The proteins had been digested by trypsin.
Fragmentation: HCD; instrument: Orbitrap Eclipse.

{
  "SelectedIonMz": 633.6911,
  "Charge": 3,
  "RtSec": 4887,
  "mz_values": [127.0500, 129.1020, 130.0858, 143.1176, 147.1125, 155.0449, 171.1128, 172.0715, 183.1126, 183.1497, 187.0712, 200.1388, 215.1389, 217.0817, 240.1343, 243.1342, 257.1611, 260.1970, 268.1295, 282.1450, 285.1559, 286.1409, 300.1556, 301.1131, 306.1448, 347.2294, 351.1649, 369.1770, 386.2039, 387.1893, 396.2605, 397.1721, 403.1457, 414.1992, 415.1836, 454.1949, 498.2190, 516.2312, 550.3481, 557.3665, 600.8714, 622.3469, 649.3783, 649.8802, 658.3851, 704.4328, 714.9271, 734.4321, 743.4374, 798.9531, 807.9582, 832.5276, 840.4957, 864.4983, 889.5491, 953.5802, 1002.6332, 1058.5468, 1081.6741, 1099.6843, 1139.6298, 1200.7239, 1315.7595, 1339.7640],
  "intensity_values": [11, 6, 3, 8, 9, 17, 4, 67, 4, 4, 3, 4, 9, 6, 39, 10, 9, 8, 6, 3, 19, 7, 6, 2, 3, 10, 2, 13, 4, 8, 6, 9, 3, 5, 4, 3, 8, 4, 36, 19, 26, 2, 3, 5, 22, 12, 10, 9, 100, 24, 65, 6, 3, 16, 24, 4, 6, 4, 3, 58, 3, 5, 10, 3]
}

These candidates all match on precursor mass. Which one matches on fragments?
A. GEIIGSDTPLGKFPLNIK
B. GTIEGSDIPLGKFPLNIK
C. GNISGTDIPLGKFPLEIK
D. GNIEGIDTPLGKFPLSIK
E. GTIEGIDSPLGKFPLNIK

Answer D: GNIEGIDTPLGKFPLSIK. b and y ions matched: 4 for A, 2 for B, 6 for C, 21 for D and 2 for E.

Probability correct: 0.99
Fragment assignments:
147.1125: y1+
260.1970: y2+
347.2294: y3+
557.3665: y5+
704.4328: y6+
832.5276: y7+
889.5491: y8+
1002.6332: y9+
1099.6843: y10+
550.3481: y10++
1200.7239: y11+
600.8714: y11++
1315.7595: y12+
658.3851: y12++
714.9271: y13++
743.4374: y14++
807.9582: y15++
864.4983: y16++
172.0715: b2+
285.1559: b3+
414.1992: b4+
129.1020: y1-H2O+
130.0858: y1-NH3+
1081.6741: y10-H2O+
649.3783: y12-H2O++
734.4321: y14-H2O++
798.9531: y15-H2O++
155.0449: b2-NH3+
268.1295: b3-NH3+
397.1721: b4-NH3+
454.1949: b5-NH3+
257.1611: a3+
386.2039: a4+
143.1176: int GI-CO
171.1128: int GI
187.0712: int EG
215.1389: int IE-CO
217.0817: int DT
243.1342: int IE
282.1450: int IEG-H2O
286.1409: int GID
300.1556: int IEG
387.1893: int GIDT
396.2605: int PLGK
415.1836: int EGID
649.8802: y12-H2O++ M+1